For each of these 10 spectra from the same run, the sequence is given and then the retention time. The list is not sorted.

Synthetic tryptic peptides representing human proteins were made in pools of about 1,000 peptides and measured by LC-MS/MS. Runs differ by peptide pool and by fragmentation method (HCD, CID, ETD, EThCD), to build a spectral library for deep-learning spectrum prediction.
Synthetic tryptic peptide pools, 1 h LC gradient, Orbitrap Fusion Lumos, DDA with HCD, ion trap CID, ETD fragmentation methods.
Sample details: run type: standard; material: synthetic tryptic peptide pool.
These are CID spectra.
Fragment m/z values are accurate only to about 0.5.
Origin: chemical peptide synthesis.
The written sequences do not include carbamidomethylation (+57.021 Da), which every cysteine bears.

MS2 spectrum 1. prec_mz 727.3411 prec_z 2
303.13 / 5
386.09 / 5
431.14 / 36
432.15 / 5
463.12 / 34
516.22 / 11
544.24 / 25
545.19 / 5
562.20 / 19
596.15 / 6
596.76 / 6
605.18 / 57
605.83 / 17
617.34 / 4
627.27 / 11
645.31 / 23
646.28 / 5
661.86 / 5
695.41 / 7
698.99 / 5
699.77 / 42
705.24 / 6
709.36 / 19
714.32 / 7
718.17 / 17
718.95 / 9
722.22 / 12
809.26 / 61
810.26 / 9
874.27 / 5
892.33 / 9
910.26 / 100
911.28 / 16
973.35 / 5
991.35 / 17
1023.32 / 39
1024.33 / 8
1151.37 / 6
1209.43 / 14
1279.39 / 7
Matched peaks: y2 (303.13), y3 (463.12), y4 (562.20), y5 (722.22), y6 (809.26), y7 (910.26), y8 (1023.32), y9 (1209.43), y9^2+ (605.18), y10^2+ (661.86), b3 (431.14), b4 (544.24), b5 (645.31), b7 (892.33), b8 (991.35), b9 (1151.37), b10 (1279.39), y5-NH3 (705.24), y9-H2O^2+ (596.15), b5-H2O (627.27), b6-H2O (714.32), b7-H2O (874.27), b8-H2O (973.35), a4 (516.22), a5 (617.34), prec-H2O^2+ (718.17), b3 iso1 (432.15), b5 iso1 (646.28), y6 iso1 (810.26), y7 iso1 (911.28), y8 iso1 (1024.33)
Sequence: MLWITSCVCQR (prob. 0.99)
RT (min): 42.0

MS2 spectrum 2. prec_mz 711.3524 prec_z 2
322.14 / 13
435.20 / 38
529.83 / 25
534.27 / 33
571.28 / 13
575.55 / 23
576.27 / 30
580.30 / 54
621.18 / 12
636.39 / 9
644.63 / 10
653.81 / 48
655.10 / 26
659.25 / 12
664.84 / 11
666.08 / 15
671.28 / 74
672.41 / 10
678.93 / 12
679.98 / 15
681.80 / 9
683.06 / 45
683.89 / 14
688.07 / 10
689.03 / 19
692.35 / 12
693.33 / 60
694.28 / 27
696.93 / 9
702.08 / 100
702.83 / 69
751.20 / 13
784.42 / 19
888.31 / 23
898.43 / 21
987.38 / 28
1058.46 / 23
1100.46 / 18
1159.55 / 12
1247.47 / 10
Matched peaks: y2 (322.14), y3 (435.20), y4 (534.27), y5 (671.28), y6 (784.42), y7 (898.43), y8 (1058.46), y8^2+ (529.83), y9 (1159.55), y9^2+ (580.30), y10^2+ (653.81), b6 (751.20), b7 (888.31), b8 (987.38), b9 (1100.46), b10 (1247.47), y9-H2O^2+ (571.28), b5-NH3 (621.18), prec-H2O^2+ (702.08), y5 iso1 (672.41)
Sequence: DFTCNLHVLFR (prob. 0.99)
RT (min): 47.3

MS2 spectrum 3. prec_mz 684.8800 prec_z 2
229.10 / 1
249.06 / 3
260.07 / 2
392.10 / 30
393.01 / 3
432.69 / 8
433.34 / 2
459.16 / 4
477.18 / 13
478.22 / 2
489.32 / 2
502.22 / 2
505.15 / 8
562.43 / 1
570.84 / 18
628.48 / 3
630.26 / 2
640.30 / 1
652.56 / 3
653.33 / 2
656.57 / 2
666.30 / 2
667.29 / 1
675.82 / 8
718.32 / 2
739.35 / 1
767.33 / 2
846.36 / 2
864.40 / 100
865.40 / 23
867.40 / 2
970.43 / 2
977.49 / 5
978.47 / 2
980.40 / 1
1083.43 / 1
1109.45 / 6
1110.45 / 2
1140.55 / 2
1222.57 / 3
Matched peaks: y2 (260.07), y4 (502.22), y5 (630.26), y6 (767.33), y7 (864.40), y7^2+ (432.69), y8 (977.49), y8^2+ (489.32), y9^2+ (570.84), y10^2+ (628.48), b3 (392.10), b4 (505.15), b6 (739.35), b7 (867.40), b8 (980.40), b9 (1109.45), b10 (1222.57), y7-H2O (846.36), a4 (477.18), prec-H2O^2+ (675.82), b3 iso1 (393.01), y7 iso1 (865.40), y8 iso1 (978.47), b9 iso1 (1110.45)
Sequence: LDYIPHQLELK (prob. 0.99)
RT (min): 37.2

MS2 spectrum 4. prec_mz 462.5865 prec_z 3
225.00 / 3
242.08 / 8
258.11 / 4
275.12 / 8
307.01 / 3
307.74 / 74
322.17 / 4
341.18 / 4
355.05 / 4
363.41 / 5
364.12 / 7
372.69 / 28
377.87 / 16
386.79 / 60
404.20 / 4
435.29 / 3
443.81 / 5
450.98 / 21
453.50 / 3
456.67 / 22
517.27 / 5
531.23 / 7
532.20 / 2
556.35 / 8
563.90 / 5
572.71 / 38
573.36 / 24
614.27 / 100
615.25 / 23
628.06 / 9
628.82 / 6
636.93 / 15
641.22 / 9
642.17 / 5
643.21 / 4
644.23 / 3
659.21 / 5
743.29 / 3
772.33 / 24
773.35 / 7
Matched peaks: y2 (275.12), y3 (404.20), y4 (517.27), y5 (614.27), y5^2+ (307.74), y6 (743.29), y6^2+ (372.69), y9^2+ (572.71), y10^2+ (636.93), b2 (242.08), b5^2+ (322.17), b6 (772.33), b6^2+ (386.79), b7^2+ (435.29), b9^2+ (556.35), y2-NH3 (258.11), y10-H2O^2+ (628.06), b2-NH3 (225.00), b6-H2O^2+ (377.87), prec-H2O^3+ (456.67), y5 iso1 (615.25), b6 iso1 (773.35)
Sequence: LQKCLEPLEQK (prob. 0.99)
RT (min): 23.5

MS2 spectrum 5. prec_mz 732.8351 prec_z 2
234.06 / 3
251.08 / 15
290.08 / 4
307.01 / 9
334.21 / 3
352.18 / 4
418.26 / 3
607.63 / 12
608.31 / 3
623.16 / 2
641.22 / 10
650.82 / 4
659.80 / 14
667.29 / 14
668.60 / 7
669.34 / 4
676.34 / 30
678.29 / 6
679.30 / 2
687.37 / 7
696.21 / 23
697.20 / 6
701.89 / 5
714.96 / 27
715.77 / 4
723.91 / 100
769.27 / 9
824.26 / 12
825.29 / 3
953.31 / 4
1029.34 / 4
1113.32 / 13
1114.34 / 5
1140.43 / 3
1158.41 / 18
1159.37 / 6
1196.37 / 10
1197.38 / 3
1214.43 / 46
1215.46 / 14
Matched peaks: y2 (307.01), y5 (696.21), y6 (824.26), y7 (953.31), y8 (1113.32), y9 (1214.43), y9^2+ (607.63), y10^2+ (676.34), b2 (251.08), b3 (352.18), b5 (641.22), b6 (769.27), b8 (1029.34), b9 (1158.41), b10^2+ (659.80), y2-NH3 (290.08), y5-H2O (678.29), y9-H2O (1196.37), y10-H2O^2+ (667.29), b2-NH3 (234.06), b3-H2O (334.21), b5-H2O (623.16), b9-H2O (1140.43), prec-H2O^2+ (723.91), y5-H2O iso1 (679.30), y5 iso1 (697.20), y6 iso1 (825.29), y8 iso1 (1114.34), b9 iso1 (1159.37), y9 iso1 (1215.46)
Sequence: IHTCEKPYECK (prob. 0.99)
RT (min): 12.3

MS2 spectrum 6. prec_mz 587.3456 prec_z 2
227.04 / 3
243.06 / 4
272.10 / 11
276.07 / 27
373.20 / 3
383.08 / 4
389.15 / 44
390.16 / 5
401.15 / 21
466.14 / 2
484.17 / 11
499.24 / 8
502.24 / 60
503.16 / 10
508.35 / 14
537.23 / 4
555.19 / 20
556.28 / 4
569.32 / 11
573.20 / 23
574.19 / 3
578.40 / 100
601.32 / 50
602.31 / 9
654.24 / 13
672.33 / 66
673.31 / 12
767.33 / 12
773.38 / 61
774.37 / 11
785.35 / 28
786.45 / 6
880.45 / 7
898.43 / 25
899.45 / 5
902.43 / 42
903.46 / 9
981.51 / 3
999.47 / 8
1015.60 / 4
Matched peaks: y2 (276.07), y3 (389.15), y4 (502.24), y5 (601.32), y6 (672.33), y7 (773.38), y8 (902.43), y9 (1015.60), y9^2+ (508.35), y10^2+ (537.23), b3 (272.10), b4 (401.15), b6 (573.20), b8 (785.35), b9 (898.43), b10 (999.47), y9-H2O^2+ (499.24), b4-H2O (383.08), b5-H2O (484.17), b6-H2O (555.19), b7-H2O (654.24), b8-H2O (767.33), b9-H2O (880.45), b10-H2O (981.51), a4 (373.20), prec-H2O^2+ (578.40), y3 iso1 (390.16), y4 iso1 (503.16), b6-H2O iso1 (556.28), b6 iso1 (574.19), y5 iso1 (602.31), y6 iso1 (673.31), y7 iso1 (774.37), b8 iso1 (786.45), b9 iso1 (899.45), y8 iso1 (903.46)
Sequence: TGLETAVLLTR (prob. 0.99)
RT (min): 40.4

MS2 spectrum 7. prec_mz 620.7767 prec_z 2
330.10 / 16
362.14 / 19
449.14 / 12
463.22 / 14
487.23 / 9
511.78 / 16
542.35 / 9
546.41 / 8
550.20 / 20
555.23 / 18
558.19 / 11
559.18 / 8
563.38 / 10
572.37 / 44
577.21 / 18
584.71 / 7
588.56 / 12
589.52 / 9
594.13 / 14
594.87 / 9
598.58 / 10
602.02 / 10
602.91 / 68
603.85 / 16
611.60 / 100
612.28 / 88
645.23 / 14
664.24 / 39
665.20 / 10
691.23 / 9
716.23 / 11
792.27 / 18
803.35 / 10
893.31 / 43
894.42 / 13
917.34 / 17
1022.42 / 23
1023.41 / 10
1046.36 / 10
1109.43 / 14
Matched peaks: y3 (362.14), y4 (463.22), y5 (550.20), y6 (664.24), y7 (792.27), y8 (893.31), y9 (1022.42), y9^2+ (511.78), y10 (1109.43), y10^2+ (555.23), b4 (449.14), b5 (577.21), b6 (691.23), b3-H2O (330.10), prec-H2O^2+ (611.60), y6 iso1 (665.20), y8 iso1 (894.42), y9 iso1 (1023.41)
Sequence: MSETQNSTSQK (prob. 0.99)
RT (min): 10.4

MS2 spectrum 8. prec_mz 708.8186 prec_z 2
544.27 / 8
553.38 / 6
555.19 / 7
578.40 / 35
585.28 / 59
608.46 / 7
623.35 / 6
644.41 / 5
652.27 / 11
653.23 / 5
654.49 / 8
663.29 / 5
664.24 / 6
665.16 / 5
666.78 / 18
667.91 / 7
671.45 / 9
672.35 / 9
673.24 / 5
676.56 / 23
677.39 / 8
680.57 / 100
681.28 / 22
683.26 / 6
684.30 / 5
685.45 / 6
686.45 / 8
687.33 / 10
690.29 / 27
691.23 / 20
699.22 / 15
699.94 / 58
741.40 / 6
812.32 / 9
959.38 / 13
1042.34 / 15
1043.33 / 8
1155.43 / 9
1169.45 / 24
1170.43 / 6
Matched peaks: y4 (555.19), y5 (683.26), y6 (812.32), y7 (959.38), y9 (1169.45), y9^2+ (585.28), prec-H2O^2+ (699.94), y9 iso1 (1170.43)
Sequence: CSPIM(+15.99)EQFNFK (prob. 0.99)
RT (min): 41.8

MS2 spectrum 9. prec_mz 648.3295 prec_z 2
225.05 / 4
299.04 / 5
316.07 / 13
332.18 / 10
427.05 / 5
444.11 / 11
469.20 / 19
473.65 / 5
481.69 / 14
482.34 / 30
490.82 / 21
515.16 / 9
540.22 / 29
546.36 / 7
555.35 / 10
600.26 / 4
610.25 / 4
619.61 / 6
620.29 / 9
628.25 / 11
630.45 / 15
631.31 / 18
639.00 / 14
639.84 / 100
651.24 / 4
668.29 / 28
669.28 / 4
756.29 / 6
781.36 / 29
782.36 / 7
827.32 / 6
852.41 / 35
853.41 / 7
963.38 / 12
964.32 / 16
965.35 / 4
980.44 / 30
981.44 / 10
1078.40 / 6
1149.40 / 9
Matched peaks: y3 (332.18), y4 (469.20), y5 (540.22), y6 (668.29), y7 (781.36), y8 (852.41), y9 (980.44), y9^2+ (490.82), y10^2+ (555.35), b2 (316.07), b3 (444.11), b4 (515.16), b5 (628.25), b6 (756.29), b7 (827.32), b8 (964.32), b9 (1078.40), b10 (1149.40), y6-NH3 (651.24), y9-NH3 (963.38), y10-H2O^2+ (546.36), b2-NH3 (299.04), b3-NH3 (427.05), b5-H2O (610.25), a5 (600.26), y6 iso1 (669.28), y7 iso1 (782.36), y8 iso1 (853.41), b8 iso1 (965.35), y9 iso1 (981.44)
Sequence: WEQALQAHNAK (prob. 0.99)
RT (min): 18.7

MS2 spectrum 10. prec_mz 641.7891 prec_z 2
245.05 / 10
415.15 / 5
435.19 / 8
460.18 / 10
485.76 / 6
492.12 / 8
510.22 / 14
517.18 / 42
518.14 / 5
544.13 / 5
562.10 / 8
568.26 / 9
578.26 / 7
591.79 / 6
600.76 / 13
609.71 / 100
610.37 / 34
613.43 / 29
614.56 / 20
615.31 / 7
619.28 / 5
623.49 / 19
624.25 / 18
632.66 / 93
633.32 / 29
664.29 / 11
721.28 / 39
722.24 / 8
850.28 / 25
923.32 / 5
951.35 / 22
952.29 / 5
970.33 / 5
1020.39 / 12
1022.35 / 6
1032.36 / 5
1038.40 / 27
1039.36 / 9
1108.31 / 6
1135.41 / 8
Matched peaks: y4 (460.18), y5 (517.18), y6 (664.29), y7 (721.28), y8 (850.28), y9 (951.35), y10 (1038.40), y11 (1135.41), y11^2+ (568.26), b2 (245.05), b5 (562.10), b6 (619.28), b11 (1108.31), y10-H2O (1020.39), b4-H2O (415.15), b5-H2O (544.13), prec-H2O^2+ (632.66), y5 iso1 (518.14), y7 iso1 (722.24), y9 iso1 (952.29), y10 iso1 (1039.36)
Sequence: M(+15.99)PSTEGFGGLDR (prob. 0.99)
RT (min): 28.5